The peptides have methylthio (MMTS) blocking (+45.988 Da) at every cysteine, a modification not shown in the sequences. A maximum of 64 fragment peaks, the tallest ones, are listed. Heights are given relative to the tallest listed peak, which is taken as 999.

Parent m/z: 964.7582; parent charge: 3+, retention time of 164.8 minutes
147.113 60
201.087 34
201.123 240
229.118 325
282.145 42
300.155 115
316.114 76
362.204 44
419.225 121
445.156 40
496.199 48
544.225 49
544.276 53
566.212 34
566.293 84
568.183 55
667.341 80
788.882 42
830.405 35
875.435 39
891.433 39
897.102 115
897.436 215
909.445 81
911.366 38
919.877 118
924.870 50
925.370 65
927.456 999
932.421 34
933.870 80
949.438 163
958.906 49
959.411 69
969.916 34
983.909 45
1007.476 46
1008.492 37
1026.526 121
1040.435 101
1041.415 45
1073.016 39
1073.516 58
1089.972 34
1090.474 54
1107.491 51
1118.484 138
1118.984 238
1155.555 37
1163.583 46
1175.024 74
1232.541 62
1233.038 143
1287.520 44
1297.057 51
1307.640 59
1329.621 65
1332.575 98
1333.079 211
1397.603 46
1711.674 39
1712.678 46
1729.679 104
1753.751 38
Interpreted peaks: none
Candidates, best first: no peptide assigned
Measured neutral mass: 2891.253 Da

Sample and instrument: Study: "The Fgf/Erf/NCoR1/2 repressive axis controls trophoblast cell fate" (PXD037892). The sample derives from Mus musculus. The sample: strain: TSGFP trophoblast stem cell line; material: trophoblast stem cells; genotype: Tbl1x-3xFlag overexpression; treatment: PD0325901; dose: 3 µM; extract: anti-FLAG co-immunoprecipitation of nuclear extract, on-bead digest; method: Orbitrap Fusion Lumos. Protease for the digest: trypsin. Frag. method: HCD.